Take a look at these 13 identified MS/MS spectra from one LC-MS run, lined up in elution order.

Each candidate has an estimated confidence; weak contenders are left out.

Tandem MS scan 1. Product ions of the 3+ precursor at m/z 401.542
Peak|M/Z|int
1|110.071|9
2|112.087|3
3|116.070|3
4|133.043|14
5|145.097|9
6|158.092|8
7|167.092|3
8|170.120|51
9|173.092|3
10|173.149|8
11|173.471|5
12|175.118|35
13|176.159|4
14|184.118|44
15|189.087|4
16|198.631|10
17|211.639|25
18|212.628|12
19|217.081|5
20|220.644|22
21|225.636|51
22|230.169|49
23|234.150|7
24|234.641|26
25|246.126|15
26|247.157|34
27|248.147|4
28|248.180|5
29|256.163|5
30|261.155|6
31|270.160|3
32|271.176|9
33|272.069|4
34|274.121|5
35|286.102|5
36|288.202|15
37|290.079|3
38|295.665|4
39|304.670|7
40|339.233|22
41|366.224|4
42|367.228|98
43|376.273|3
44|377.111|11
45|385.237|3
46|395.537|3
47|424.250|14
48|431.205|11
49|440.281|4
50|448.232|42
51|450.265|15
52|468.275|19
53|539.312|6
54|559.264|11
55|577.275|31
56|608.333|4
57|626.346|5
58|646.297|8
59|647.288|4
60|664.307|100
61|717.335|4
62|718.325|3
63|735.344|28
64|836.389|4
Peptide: [+229.1629]-HTASEC[+57.0215]LR
Conf.: 0.99
Molecular formula: C46[13C]4H84N15[15N]O16S
Species: Chaetomium thermophilum
Neutral mass: 1201.604 Da
Order taken from the database: none
Identified fragments:
110.071  imm. H
112.087  imm. R-NH3
133.043  imm. C(cam)
145.097  int. TA-CO
158.092  y1-NH3
173.092  int. TA
175.118  y1
184.118  b1^2
189.087  int. SE-CO
217.081  int. SE
225.636  b2-H2O^2
230.169  cleaved tag
234.641  b2^2
246.126  int. C[+57.0215]L-CO
261.155  b3-H2O^2
270.160  b3^2
271.176  y2-NH3
272.069  int. EC[+57.0215]-H2O
274.121  int. C[+57.0215]L
288.202  y2
290.079  int. EC[+57.0215]
304.670  b4-H2O^2
339.233  a1
367.228  b1
377.111  int. SEC[+57.0215]
395.537  p-H2O^3
431.205  y3-NH3
440.281  a2
448.232  y3
450.265  b2-H2O
468.275  b2
539.312  b3
559.264  y4-H2O
577.275  y4
608.333  b4-H2O
626.346  b4
646.297  y5-H2O
664.307  y5
717.335  y6-H2O
735.344  y6
836.389  y7

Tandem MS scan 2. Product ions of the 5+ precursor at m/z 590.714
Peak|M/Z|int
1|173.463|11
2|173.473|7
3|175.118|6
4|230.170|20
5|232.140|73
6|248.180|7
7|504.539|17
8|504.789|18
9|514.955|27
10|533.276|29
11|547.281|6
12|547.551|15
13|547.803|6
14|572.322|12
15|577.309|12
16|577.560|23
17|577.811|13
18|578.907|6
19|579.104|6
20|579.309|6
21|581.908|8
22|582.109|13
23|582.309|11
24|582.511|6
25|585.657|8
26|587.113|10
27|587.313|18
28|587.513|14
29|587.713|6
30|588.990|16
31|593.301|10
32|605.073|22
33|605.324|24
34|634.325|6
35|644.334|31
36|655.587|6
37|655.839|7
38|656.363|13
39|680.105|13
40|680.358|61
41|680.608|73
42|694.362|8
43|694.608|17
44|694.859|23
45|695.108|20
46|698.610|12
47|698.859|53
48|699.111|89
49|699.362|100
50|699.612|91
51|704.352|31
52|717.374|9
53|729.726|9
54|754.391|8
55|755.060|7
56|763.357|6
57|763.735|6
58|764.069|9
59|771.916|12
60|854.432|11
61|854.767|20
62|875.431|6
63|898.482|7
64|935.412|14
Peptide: [+229.1629]-TSDTEGDK[+229.1629]DK[+229.1629]PSSNRPSLDGR
Conf.: 0.99
Molecular formula: C113[13C]12H208N33[15N]3O45
Species: Chaetomium thermophilum
Neutral mass: 2948.534 Da
Order taken from the database: T1-D3, G6-D7, K8-D9, P11-N14, S17-D19
Identified fragments:
175.118  y1
230.170  cleaved tag
232.140  y2
514.955  y12^3
533.276  b3
547.281  y5
587.113  p-H2O^5
587.313  p-NH3^5
587.513  p-NH3^5 M+1
587.713  p-NH3^5 M+2
588.990  b10^3
593.301  y11^2
634.325  b4
644.334  y6
704.352  b9^2
717.374  b14^3
729.726  y16^3
763.357  b5
935.412  b7

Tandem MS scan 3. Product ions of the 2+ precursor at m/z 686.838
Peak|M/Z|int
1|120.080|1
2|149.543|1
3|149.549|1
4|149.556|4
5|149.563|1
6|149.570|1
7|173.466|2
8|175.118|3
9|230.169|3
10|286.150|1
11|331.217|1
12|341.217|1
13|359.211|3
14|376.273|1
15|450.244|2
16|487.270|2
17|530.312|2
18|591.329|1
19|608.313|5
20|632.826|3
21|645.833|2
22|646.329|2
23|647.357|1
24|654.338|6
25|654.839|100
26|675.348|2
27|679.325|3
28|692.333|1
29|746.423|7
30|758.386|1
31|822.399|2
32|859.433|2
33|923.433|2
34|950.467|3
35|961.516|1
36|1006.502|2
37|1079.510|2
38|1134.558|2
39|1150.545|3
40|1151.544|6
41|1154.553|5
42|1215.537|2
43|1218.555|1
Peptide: [+229.1629]-EQSTM[+15.9949]TFQR
Conf.: 0.90
Molecular formula: C54[13C]4H94N15[15N]O20S
Species: Chaetomium thermophilum
Neutral mass: 1371.661 Da
Order taken from the database: S3-T4, M5-T6, F7-Q8
Identified fragments:
120.080  imm. F
175.118  y1
230.169  cleaved tag
286.150  y2-NH3
331.217  a1
359.211  b1
450.244  y3
487.270  b2
647.357  a4
654.839  p-CH4SO^2
675.348  b4
758.386  b5-CH4SO
859.433  b6-CH4SO
923.433  b6
950.467  y8-CH4SO
1006.502  b7-CH4SO
1134.558  b8-CH4SO

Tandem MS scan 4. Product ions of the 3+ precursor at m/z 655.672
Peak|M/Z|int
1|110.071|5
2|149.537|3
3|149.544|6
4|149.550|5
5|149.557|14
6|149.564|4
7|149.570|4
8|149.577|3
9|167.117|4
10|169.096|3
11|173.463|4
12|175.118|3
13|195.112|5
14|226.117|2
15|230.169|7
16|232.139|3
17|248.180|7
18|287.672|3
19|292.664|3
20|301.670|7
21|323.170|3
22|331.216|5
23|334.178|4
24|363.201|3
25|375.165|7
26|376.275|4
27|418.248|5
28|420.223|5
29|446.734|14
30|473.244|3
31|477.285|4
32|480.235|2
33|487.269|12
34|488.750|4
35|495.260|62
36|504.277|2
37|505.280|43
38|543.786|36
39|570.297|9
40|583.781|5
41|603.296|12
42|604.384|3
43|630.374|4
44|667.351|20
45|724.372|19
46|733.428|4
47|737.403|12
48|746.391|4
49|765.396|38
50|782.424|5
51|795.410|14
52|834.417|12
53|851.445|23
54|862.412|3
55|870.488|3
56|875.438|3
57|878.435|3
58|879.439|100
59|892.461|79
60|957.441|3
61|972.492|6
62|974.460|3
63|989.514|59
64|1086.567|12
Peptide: [+229.1629]-TSSPYNPPPAGPPPSNR
Conf.: 0.99
Molecular formula: C84[13C]4H134N23[15N]O27
Species: Chaetomium thermophilum
Neutral mass: 1963.994 Da
Order taken from the database: P4-Y5, P14-N16
Identified fragments:
167.117  int. PP-CO
169.096  int. PA
175.118  y1
195.112  int. PP
226.117  int. PAG
230.169  cleaved tag
323.170  int. PPAG
331.216  b1
334.178  y6^2
363.201  int. PPPA
375.165  int. PYN
418.248  b2
420.223  int. PPPAG
446.734  y9^2
473.244  y4
477.285  a3
487.269  b3-H2O
495.260  y10^2
505.280  b3
543.786  y11^2
570.297  y5
667.351  y6
724.372  y7
737.403  a5
765.396  b5
795.410  y8
851.445  a6
862.412  b6-NH3
875.438  y9-NH3
879.439  b6
892.461  y9
972.492  y10-NH3
989.514  y10
1086.567  y11

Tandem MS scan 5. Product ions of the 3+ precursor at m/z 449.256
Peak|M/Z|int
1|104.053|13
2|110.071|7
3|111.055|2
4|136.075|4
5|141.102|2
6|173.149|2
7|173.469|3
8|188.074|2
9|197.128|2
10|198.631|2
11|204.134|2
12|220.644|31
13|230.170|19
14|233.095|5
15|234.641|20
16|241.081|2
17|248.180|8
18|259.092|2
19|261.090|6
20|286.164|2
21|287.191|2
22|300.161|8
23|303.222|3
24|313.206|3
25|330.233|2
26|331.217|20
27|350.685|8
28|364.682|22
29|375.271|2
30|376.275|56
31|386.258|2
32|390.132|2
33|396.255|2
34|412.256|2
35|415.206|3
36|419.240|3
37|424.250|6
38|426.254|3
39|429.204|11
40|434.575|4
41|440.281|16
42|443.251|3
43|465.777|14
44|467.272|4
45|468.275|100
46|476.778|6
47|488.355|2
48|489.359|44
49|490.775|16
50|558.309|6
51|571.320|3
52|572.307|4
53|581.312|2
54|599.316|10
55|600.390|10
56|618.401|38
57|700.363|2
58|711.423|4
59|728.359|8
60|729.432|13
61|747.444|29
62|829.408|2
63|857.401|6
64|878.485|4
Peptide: [+229.1629]-THMEELK[+229.1629]
Conf.: 0.99
Molecular formula: C53[13C]8H102N12[15N]2O17S
Species: Chaetomium thermophilum
Neutral mass: 1344.746 Da
Order taken from the database: none
Identified fragments:
104.053  imm. M
110.071  imm. H
230.170  cleaved tag
233.095  int. ME-CO
234.641  b2^2
241.081  int. EE-H2O
259.092  int. EE
261.090  int. ME
300.161  b3^2
303.222  a1
331.217  b1
364.682  b4^2
376.275  y1
390.132  int. MEE
429.204  b5^2
440.281  a2
443.251  p-H2O^3
468.275  b2
489.359  y2
571.320  a3
599.316  b3
600.390  y3-H2O
618.401  y3
700.363  a4
728.359  b4
729.432  y4-H2O
747.444  y4
829.408  a5
857.401  b5
878.485  y5

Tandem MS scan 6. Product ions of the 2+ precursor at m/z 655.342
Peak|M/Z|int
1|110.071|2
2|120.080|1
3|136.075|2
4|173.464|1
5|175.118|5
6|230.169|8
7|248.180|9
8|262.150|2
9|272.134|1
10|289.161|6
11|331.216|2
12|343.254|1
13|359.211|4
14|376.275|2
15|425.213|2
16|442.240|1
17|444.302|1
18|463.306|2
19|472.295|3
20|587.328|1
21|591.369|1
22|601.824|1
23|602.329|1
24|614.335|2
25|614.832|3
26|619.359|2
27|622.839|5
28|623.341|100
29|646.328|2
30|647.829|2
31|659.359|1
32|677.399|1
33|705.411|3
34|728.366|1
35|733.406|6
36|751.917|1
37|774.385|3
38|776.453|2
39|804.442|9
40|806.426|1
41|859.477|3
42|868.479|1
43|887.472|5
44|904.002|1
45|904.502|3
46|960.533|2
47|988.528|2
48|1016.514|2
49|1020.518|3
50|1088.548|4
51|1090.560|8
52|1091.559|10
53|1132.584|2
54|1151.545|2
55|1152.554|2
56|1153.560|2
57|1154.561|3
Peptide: [+229.1629]-EIFNAPSM[+15.9949]R
Conf.: 0.90
Molecular formula: C54[13C]4H93N14[15N]O17S
Species: Chaetomium thermophilum
Neutral mass: 1308.669 Da
Order taken from the database: P6-S7
Identified fragments:
120.080  imm. F
175.118  y1
230.169  cleaved tag
331.216  a1
359.211  b1
442.240  y4-CH4SO
444.302  a2
472.295  b2
591.369  a3
619.359  b3
623.341  p-CH4SO^2
705.411  a4
733.406  b4
774.385  y7-CH4SO
804.442  b5
887.472  y8-CH4SO
960.533  a7
988.528  b7

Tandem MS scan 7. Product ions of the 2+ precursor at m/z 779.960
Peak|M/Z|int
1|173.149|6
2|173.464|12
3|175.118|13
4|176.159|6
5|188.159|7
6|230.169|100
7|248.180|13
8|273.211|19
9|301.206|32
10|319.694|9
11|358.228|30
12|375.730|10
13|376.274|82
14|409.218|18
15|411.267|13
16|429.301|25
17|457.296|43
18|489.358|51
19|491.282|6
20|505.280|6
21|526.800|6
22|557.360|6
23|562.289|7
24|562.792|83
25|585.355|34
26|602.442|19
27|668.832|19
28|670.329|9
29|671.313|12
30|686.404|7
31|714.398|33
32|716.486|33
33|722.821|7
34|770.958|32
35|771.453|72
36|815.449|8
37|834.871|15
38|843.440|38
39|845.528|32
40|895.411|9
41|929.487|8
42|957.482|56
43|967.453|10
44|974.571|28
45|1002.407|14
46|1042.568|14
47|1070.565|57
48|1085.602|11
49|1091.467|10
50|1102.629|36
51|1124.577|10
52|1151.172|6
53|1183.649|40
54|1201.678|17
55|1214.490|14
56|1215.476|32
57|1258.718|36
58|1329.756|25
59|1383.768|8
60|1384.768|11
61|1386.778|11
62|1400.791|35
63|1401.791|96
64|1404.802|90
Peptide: [+229.1629]-AGVQEENILK[+229.1629]
Conf.: 0.99
Molecular formula: C63[13C]8H121N15[15N]2O21
Species: Chaetomium thermophilum
Neutral mass: 1557.905 Da
Order taken from the database: none
Identified fragments:
230.169  cleaved tag
273.211  a1
301.206  b1
358.228  b2
376.274  y1
429.301  a3
457.296  b3
489.358  y2
557.360  a4
585.355  b4
602.442  y3
686.404  a5
714.398  b5
716.486  y4
770.958  p-H2O^2
771.453  p-NH3^2
815.449  a6
843.440  b6
845.528  y5
929.487  a7
957.482  b7
974.571  y6
1042.568  a8
1070.565  b8
1085.602  y7-NH3
1102.629  y7
1183.649  b9
1258.718  y9

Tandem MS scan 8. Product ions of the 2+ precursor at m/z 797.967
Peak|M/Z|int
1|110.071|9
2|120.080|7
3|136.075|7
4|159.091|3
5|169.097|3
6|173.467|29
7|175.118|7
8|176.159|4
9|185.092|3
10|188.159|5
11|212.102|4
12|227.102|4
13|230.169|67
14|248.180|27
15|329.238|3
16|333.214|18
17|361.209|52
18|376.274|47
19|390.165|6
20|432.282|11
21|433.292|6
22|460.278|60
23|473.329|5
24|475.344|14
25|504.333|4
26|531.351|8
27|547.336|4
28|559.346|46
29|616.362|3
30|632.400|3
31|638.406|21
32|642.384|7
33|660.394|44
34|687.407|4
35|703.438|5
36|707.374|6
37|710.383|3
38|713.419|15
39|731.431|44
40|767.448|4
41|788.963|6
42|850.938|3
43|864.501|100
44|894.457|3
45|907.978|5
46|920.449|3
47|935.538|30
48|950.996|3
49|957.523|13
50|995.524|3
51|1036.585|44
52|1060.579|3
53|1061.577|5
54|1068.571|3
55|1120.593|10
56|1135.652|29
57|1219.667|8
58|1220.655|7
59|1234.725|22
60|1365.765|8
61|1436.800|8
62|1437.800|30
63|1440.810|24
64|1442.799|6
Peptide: [+229.1629]-MVVTAPEYVK[+229.1629]
Conf.: 0.99
Molecular formula: C68[13C]8H125N13[15N]2O19S
Species: Chaetomium thermophilum
Neutral mass: 1593.919 Da
Order taken from the database: none
Identified fragments:
136.075  imm. Y
169.097  int. AP
227.102  int. PE
230.169  cleaved tag
333.214  a1
361.209  b1
376.274  y1
390.165  int. PEY
432.282  a2
460.278  b2
475.344  y2
531.351  a3
559.346  b3
632.400  a4
638.406  y3
642.384  b4-H2O
660.394  b4
703.438  a5
713.419  b5-H2O
731.431  b5
767.448  y4
788.963  p-H2O^2
864.501  y5
935.538  y6
957.523  b7
1036.585  y7
1120.593  b8
1135.652  y8
1219.667  b9
1234.725  y9

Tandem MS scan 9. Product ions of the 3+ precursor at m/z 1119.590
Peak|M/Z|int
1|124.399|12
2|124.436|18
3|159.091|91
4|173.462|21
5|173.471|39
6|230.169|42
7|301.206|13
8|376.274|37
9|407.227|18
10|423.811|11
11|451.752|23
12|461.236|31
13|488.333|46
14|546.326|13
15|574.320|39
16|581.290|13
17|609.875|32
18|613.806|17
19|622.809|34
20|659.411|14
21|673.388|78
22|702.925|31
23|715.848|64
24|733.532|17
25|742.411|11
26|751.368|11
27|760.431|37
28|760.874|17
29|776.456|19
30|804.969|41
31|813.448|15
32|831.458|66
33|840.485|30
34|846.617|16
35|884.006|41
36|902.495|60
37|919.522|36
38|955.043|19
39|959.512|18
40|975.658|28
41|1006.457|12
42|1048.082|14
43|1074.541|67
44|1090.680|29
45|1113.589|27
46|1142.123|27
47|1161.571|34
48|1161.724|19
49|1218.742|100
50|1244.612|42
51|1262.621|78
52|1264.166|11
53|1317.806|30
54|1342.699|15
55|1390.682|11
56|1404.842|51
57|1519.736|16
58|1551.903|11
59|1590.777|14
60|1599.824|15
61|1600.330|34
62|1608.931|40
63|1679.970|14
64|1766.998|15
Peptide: [+229.1629]-AC[+57.0215]IVSAAGDSTWAASAGFSVGADELK[+229.1629]K[+229.1629]
Conf.: 0.99
Molecular formula: C139[13C]12H241N34[15N]3O46S
Species: Chaetomium thermophilum
Neutral mass: 3355.748 Da
Order taken from the database: S5-A6
Identified fragments:
159.091  imm. W
230.169  cleaved tag
301.206  b1
376.274  y1
423.811  y3^2
461.236  b2
488.333  y4^2
546.326  a3
574.320  b3
609.875  y7^2
659.411  y8^2
673.388  b4
702.925  y9^2
733.532  y2
742.411  b5-H2O
776.456  y10^2
804.969  y11^2
813.448  b6-H2O
831.458  b6
840.485  y12^2
846.617  y3
884.006  y13^2
902.495  b7
919.522  y14^2
955.043  y15^2
959.512  b8
975.658  y4
1048.082  y16^2
1074.541  b9
1090.680  y5
1113.589  p-H2O^3
1142.123  y18^2
1161.571  b10
1161.724  y6
1218.742  y7
1244.612  b11-H2O
1262.621  b11
1317.806  y8
1342.699  y23^2
1404.842  y9
1519.736  b13
1551.903  y10
1590.777  b14
1608.931  y11
1679.970  y12
1766.998  y13

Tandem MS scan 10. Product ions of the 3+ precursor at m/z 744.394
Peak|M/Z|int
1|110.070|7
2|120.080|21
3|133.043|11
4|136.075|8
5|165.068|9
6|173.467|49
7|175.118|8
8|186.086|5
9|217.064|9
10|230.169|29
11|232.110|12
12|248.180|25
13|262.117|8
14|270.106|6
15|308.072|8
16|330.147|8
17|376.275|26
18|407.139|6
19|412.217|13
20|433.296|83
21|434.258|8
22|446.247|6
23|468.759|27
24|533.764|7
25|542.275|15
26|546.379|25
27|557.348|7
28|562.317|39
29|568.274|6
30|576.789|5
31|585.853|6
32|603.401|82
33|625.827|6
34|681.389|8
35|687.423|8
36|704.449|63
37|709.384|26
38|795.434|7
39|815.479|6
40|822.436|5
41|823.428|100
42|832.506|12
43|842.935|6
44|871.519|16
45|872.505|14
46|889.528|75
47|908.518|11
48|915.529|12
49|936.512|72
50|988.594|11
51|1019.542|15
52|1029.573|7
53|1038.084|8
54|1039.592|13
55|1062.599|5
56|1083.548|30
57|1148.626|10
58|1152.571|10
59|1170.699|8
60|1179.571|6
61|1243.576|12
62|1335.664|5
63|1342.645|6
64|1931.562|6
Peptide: [+229.1629]-GFQFNIM[+15.9949]C[+57.0215]VGQTGLGK[+229.1629]
Conf.: 0.99
Molecular formula: C93[13C]8H161N23[15N]2O27S2
Species: Chaetomium thermophilum
Neutral mass: 2230.160 Da
Order taken from the database: G1-F2
Identified fragments:
120.080  imm. F
133.043  imm. C(cam)
186.086  int. GQ
230.169  cleaved tag
262.117  int. FN
308.072  int. M[+15.9949]C[+57.0215]
376.275  y1
407.139  int. M[+15.9949]C[+57.0215]V
433.296  y2
434.258  b2
546.379  y3
562.317  b3
603.401  y4
681.389  a4
687.423  y5-NH3
704.449  y5
709.384  b4
795.434  a5
815.479  y6-NH3
823.428  b5
832.506  y6
871.519  y7-H2O
872.505  y7-NH3
889.528  y7
908.518  a6
936.512  b6
988.594  y8
1019.542  b7-CH4SO
1083.548  b7
1148.626  y9
1179.571  b8-CH4SO
1243.576  b8
1335.664  b10-CH4SO
1342.645  b9

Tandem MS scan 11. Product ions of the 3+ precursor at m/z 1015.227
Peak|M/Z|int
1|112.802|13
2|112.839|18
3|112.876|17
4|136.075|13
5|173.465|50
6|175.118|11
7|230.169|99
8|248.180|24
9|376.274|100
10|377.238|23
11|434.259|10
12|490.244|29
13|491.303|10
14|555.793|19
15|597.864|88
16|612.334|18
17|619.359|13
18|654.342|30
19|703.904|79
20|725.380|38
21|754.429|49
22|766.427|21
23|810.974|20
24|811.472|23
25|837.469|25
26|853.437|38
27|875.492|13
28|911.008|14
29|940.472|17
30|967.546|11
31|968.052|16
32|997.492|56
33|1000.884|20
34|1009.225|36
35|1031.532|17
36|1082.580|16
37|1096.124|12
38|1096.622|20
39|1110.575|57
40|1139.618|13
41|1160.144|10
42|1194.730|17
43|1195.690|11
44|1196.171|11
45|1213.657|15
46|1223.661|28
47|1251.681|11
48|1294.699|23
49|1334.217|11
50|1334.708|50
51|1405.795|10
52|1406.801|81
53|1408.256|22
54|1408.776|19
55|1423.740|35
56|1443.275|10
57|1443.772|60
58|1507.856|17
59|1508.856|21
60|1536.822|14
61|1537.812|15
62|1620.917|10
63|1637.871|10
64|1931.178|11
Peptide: [+229.1629]-FGGYAQSGLLAEITPDK[+229.1629]AFQDK[+229.1629]
Conf.: 0.99
Molecular formula: C131[13C]12H222N29[15N]3O40
Species: Escherichia coli
Neutral mass: 3042.659 Da
Order taken from the database: G3-Y4, P15-D16
Identified fragments:
136.075  imm. Y
230.169  cleaved tag
376.274  y1
377.238  b1
434.259  b2
491.303  y2
597.864  y6^2
619.359  y3
654.342  b4
703.904  y8^2
725.380  b5
754.429  y9^2
766.427  y4
810.974  y10^2
811.472  y10^2 M+1
837.469  y5
853.437  b6
875.492  y11^2
911.008  y12^2
940.472  b7
967.546  y13^2
968.052  y13^2 M+1
997.492  b8
1009.225  p-H2O^3
1082.580  a9
1096.124  y16^2
1096.622  y16^2 M+1
1110.575  b9
1139.618  b18^2
1160.144  y17^2
1194.730  y6
1223.661  b10
1294.699  b11
1334.217  y21^2
1334.708  b21^2
1406.801  y8
1423.740  b12
1507.856  y9
1508.856  y9 M+1
1536.822  b13
1620.917  y10
1637.871  b14

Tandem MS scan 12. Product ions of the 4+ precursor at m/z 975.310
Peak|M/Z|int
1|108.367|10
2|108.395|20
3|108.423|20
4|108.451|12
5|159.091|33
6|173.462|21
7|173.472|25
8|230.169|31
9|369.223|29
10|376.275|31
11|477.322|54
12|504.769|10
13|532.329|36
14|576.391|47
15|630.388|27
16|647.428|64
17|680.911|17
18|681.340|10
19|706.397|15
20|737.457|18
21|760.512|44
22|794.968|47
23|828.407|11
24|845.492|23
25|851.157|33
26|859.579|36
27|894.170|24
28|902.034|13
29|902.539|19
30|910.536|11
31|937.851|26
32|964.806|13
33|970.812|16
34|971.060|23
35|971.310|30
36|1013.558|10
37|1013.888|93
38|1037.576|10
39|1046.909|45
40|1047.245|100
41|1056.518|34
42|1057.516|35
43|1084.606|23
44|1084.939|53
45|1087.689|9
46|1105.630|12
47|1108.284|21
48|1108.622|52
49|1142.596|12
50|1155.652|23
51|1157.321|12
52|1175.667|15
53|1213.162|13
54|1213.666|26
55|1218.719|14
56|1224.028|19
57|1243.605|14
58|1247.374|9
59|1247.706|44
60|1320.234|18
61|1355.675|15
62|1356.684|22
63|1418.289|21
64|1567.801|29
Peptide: [+229.1629]-SLFEK[+229.1629]PVTIDTIFEK[+229.1629]DEMIDVIAVTK[+229.1629]
Conf.: 0.99
Molecular formula: C168[13C]16H301N33[15N]4O51S
Species: Chaetomium thermophilum
Neutral mass: 3897.211 Da
Order taken from the database: S1-E4, P6-V7, F13-E14, K15-D16, I19-D20
Identified fragments:
230.169  cleaved tag
376.275  y1
477.322  y2
532.329  b5^2
576.391  y3
630.388  b7^2
647.428  y4
680.911  b8^2
706.397  b4
737.457  b9^2
760.512  y5
794.968  b10^2
845.492  b11^2
851.157  b16^3
859.579  y6
894.170  b17^3
902.034  b12^2
902.539  b12^2 M+1
910.536  y12^2
937.851  b18^3
970.812  p-H2O^4
971.060  p-NH3^4
971.310  p-NH3^4 M+1
1013.888  b20^3
1046.909  b21^3
1047.245  b21^3 M+1
1084.606  b22^3
1084.939  b22^3 M+1
1087.689  y8
1108.284  b23^3
1108.622  b23^3 M+1
1155.652  y16^2
1213.162  y17^2
1213.666  y17^2 M+1
1218.719  y9
1320.234  y19^2
1418.289  y21^2

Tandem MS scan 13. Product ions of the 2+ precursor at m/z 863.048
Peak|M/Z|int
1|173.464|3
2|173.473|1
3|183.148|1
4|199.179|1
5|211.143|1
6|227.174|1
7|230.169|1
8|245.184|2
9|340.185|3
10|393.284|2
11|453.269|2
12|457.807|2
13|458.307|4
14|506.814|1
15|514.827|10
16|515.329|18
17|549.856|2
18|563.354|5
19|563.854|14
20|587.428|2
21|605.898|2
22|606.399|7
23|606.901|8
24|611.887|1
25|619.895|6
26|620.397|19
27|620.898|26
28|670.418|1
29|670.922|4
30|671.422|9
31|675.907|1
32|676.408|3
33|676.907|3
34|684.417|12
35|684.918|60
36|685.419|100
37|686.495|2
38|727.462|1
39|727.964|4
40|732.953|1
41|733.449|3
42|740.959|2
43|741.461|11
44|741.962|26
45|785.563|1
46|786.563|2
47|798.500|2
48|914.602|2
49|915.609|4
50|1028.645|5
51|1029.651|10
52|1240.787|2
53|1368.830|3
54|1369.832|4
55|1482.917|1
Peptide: [+229.1629]-K[+229.1629]VVENPLELLL
Conf.: 0.90
Molecular formula: C75[13C]8H143N15[15N]2O21
Species: Chaetomium thermophilum
Neutral mass: 1724.081 Da
Order taken from the database: none
Identified fragments:
227.174  y2-H2O
230.169  cleaved tag
245.184  y2
514.827  b5^2
563.354  b6^2
587.428  b1
619.895  b7^2
675.907  b8-NH3^2
684.417  b8^2
686.495  b2
740.959  b9^2
785.563  b3
914.602  b4
1028.645  b5

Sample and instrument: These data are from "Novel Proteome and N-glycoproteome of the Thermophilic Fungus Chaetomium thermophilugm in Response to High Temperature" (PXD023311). The sample was obtained from Thermochaetoides thermophila. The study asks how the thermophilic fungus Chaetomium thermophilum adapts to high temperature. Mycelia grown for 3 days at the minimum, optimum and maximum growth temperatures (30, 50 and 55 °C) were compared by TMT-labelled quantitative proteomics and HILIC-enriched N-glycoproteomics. The sample was digested using trypsin. Tandem mass spectra were obtained on Q Exactive Plus by means of HCD fragmentation.